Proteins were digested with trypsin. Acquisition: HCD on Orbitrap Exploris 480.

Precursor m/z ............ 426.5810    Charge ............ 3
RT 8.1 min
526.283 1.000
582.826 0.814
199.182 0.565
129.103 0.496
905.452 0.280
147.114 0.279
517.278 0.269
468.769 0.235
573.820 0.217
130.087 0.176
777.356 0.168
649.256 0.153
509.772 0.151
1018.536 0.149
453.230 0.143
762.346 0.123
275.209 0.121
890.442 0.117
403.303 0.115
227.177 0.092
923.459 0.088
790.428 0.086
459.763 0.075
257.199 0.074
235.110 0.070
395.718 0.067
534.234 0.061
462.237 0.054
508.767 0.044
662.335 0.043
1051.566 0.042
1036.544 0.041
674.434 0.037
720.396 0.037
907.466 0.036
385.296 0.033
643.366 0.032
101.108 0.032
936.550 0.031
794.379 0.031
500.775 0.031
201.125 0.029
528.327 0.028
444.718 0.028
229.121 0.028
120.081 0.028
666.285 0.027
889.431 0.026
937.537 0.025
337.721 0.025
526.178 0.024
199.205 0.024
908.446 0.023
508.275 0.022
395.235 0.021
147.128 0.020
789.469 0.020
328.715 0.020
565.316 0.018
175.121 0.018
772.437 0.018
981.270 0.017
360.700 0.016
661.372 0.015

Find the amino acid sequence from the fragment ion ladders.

At charge 3+, a precursor m/z of 426.5810 gives a neutral mass of 1276.721 Da.

y series, C-terminal residue first, counted from water plus a proton (19.018):
y1 147.114: +128.096 = K
y2 275.209: +128.095 = K
y3 403.303: +128.094 = K
y5 674.434: +271.131 = a mass that would fit D + R
y6 789.469: +115.035 = D
y8 1051.566: +262.097 = a mass that would fit D + F, or M + M
Mass difference, last y ion to MH+: 226.16 = tentatively L/I + L/I

Result: <226.16><262.097>D<271.131>KKK, incomplete where a mass is shown.

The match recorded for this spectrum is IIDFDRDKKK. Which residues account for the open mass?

226.16 = II (calculated 226.168)
262.097 = DF (calculated 262.095)
271.131 = RD (calculated 271.128)
Total: 1276.714 Da calculated, 1276.721 Da from the precursor.

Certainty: very strong, 99%
Marked peaks: 147.114 is y1; 275.209 is y2; 403.303 is y3; 674.434 is y5; 337.721 is y5++; 789.469 is y6; 395.235 is y6++; 468.769 is y7++; 1051.566 is y8; 526.283 is y8++; 582.826 is y9++; 227.177 is b2; 129.103 is y1-H2O; 130.087 is y1-NH3; 257.199 is y2-H2O; 385.296 is y3-H2O; 328.715 is y5-H2O++; 772.437 is y6-NH3; 459.763 is y7-H2O++; 517.278 is y8-H2O++; 573.820 is y9-H2O++; 199.182 is a2; 201.125 is internal-ID-CO; 229.121 is internal-ID; 528.327 is internal-RDKK; 534.234 is internal-DFDR; 101.108 is imm. K; 120.081 is imm. F